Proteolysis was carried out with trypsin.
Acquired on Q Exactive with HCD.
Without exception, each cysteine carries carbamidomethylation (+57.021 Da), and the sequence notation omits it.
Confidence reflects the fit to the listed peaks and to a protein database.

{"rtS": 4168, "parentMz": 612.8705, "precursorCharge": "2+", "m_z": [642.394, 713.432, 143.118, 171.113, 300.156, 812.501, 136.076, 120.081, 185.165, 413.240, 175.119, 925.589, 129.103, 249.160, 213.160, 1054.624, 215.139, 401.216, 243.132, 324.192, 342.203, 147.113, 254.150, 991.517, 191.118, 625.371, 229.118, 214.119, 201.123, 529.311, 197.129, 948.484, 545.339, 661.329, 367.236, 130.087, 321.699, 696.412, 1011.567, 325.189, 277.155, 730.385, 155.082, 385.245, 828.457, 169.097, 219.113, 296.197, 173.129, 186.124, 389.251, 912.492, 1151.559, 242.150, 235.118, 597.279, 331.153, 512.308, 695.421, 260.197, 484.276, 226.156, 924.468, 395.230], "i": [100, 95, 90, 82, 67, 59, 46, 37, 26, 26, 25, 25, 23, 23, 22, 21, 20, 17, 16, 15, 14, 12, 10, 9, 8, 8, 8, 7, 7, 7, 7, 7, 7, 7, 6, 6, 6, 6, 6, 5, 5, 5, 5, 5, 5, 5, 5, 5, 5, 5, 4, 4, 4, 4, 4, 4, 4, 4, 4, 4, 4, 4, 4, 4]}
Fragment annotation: 175.119 y1+ +R; 389.251 y3+ +IT; 545.339 y5+ +GV; 642.394 y6+ +P; 321.699 y6++; 713.432 y7+ +A; 812.501 y8+ +V; 925.589 y9+ +L; 1054.624 y10+ +E; 171.113 b2+ +AV; 300.156 b3+ +E; 413.240 b4+ +L; 512.308 b5+ +V; 625.371 y6-NH3+; 695.421 y7-H2O+; 395.230 b4-H2O+; 143.118 a2+; 385.245 a4+; 155.082 internal PG; 169.097 internal AP; 185.165 internal LV-CO; 197.129 internal IT-H2O; 201.123 internal VE-CO; 213.160 internal LV; 215.139 internal IT; 229.118 internal VE; 243.132 internal EL; 254.150 internal PGV; 324.192 internal VEL-H2O; 325.189 internal VAPG; 342.203 internal VEL; 367.236 internal PGVI
Candidate: AVELVAPGVITR (secure, 99%)
Formula: C55H97N15O16; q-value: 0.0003